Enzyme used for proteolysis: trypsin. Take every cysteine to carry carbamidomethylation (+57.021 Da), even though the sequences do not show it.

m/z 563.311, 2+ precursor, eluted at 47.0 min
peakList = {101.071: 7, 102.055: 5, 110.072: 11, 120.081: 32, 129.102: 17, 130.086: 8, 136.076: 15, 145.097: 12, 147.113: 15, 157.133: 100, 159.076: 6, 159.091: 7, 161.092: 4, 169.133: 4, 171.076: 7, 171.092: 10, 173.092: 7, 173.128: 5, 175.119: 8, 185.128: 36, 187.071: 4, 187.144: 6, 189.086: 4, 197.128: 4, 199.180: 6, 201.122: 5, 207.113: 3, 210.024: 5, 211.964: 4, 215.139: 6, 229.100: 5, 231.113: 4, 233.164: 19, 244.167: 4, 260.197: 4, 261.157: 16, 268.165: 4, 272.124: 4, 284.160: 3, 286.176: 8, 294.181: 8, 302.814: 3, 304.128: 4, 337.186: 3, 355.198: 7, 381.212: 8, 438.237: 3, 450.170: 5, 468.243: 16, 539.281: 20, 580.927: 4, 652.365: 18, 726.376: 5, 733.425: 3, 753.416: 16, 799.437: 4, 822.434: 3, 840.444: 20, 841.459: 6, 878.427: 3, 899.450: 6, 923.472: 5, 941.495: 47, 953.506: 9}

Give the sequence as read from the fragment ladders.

Since the precursor at m/z 563.311 has charge 2+, its neutral mass is 1124.607 Da.

The y series goes from the C-terminus, and its starting value is water plus a proton (19.018):
y1 147.113: +128.095 = K
y2 294.181: +147.068 = F
y3 381.212: +87.031 = S
y4 468.243: +87.031 = S
y5 539.281: +71.038 = A
y6 652.365: +113.084 = L/I
y7 753.416: +101.051 = T
y8 840.444: +87.028 = S
y9 941.495: +101.051 = T
From the end of the y ladder to the whole peptide (MH+): 184.12 = a gap that may be A + L/I (this step gives no order)

b ladder (N-terminus first), start = proton (1.007):
b2 185.128: +184.121 = a gap that may be A + L/I (this step gives no order)
b3 286.176: +101.048 = T

Sequence with mass gaps: <184.121>TSTLASSFK. Read L as L or I.

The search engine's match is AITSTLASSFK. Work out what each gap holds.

184.121 = AI (calculated 184.121)
The peptide's calculated mass is 1124.608 Da.

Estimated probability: 0.99
Interpreted peaks:
ion	m/z
Imm-F	120.081
y1-H2O	129.102
y1-NH3	130.086
y1	147.113
a2	157.133
internal-AS	159.076
internal-TS-CO	161.092
internal-TS-H2O	171.076
b2	185.128
internal-IT-CO	187.144
internal-TS	189.086
internal-IT-H2O	197.128
internal-IT	215.139
b3-H2O	268.165
b3	286.176
y2	294.181
b4-H2O	355.198
y3	381.212
y4	468.243
y5	539.281
y6	652.365
y7	753.416
y8-H2O	822.434
y8	840.444
y9	941.495